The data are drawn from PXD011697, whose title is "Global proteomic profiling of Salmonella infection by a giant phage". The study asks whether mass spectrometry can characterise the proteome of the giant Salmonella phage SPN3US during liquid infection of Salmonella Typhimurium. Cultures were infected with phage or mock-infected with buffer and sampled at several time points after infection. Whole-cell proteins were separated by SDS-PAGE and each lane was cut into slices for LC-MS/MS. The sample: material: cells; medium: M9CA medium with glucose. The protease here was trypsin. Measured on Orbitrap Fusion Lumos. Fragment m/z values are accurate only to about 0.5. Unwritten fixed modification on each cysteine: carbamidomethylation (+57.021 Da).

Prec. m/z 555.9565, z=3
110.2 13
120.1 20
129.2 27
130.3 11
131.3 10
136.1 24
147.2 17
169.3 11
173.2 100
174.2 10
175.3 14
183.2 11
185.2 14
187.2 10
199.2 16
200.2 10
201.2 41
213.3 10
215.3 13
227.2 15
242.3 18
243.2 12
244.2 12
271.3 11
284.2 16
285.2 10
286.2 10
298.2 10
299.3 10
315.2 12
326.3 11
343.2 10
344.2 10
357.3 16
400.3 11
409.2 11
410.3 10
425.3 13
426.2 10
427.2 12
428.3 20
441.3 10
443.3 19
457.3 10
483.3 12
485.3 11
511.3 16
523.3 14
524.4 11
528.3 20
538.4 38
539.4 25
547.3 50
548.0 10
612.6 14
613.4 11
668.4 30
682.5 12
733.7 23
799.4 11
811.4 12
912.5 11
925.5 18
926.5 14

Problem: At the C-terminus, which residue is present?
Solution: The residue is lysine (K).

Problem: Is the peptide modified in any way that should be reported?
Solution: No reportable modification.

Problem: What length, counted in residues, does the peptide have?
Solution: Number of residues: 15.

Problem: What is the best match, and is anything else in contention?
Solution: TVLQDALNAEQAQHK
Conf.: firm

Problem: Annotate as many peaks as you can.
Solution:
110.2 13 immonium H
120.1 20 ?
129.2 27 y1-H2O
130.3 11 ?
131.3 10 ?
136.1 24 ?
147.2 17 y1
169.3 11 ?
173.2 100 a2
174.2 10 ?
175.3 14 ?
183.2 11 ?
185.2 14 ?
187.2 10 ?
199.2 16 ?
200.2 10 ?
201.2 41 b2
213.3 10 ?
215.3 13 ?
227.2 15 ?
242.3 18 ?
243.2 12 ?
244.2 12 ?
271.3 11 ?
284.2 16 y2
285.2 10 ?
286.2 10 ?
298.2 10 ?
299.3 10 ?
315.2 12 ?
326.3 11 ?
343.2 10 ?
344.2 10 ?
357.3 16 ?
400.3 11 ?
409.2 11 ?
410.3 10 ?
425.3 13 b4-NH3
426.2 10 ?
427.2 12 ?
428.3 20 b8²⁺
441.3 10 ?
443.3 19 ?
457.3 10 ?
483.3 12 y4
485.3 11 ?
511.3 16 ?
523.3 14 ?
524.4 11 ?
528.3 20 b10²⁺
538.4 38 ?
539.4 25 ?
547.3 50 ?
548.0 10 ?
612.6 14 ?
613.4 11 ?
668.4 30 ?
682.5 12 ?
733.7 23 ?
799.4 11 ?
811.4 12 y7
912.5 11 ?
925.5 18 y8
926.5 14 ?

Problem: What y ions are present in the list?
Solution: y1, y2, y4, y7 and y8.

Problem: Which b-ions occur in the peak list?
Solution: b2, b8 and b10.